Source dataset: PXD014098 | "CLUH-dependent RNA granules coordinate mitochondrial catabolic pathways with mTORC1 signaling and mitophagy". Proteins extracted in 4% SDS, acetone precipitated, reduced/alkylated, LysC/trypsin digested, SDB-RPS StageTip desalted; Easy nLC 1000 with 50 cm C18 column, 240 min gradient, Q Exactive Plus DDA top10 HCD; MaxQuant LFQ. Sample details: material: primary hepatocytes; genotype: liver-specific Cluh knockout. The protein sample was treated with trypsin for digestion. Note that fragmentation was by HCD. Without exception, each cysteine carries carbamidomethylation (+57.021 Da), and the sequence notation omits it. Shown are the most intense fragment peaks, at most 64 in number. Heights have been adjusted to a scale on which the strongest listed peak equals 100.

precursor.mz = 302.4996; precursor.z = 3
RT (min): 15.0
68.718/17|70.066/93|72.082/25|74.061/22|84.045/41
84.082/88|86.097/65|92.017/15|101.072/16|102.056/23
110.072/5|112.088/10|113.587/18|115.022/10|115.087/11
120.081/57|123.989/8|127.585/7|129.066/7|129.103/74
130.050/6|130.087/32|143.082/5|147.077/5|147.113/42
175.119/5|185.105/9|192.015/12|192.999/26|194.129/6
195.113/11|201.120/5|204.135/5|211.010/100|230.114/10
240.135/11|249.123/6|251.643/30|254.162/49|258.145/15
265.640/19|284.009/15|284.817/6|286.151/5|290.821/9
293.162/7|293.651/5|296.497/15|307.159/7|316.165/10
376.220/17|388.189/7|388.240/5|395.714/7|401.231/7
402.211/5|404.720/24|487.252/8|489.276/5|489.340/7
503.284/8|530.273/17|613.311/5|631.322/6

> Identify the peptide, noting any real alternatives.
{"PRFETQK": "99%"}

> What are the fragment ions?
imm P 70.07, y1²⁺ 74.06, imm E-H2O 84.05, imm K-NH3 84.08, imm Q 101.07, imm E 102.06, imm R-NH3 112.09, imm F 120.08, b2²⁺ 127.59, y1-H2O 129.10, y1-NH3 130.09, y1 147.11, b3²⁺ 201.12, b2 254.16, y2-NH3 258.15, b4²⁺ 265.64, prec-H2O³⁺ 296.50, b5-H2O²⁺ 307.16, b5²⁺ 316.17, y3 376.22, y6-H2O²⁺ 395.71, b3 401.23, y6²⁺ 404.72, y4-H2O 487.25, b4 530.27, b5-H2O 613.31, b5 631.32

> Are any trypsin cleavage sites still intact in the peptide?
Yes, 1; the enzyme did not cut after R2.

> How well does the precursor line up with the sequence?
We calculate m/z 302.4995, so the error is +0.3 ppm.

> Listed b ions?
b2, b3, b4 and b5.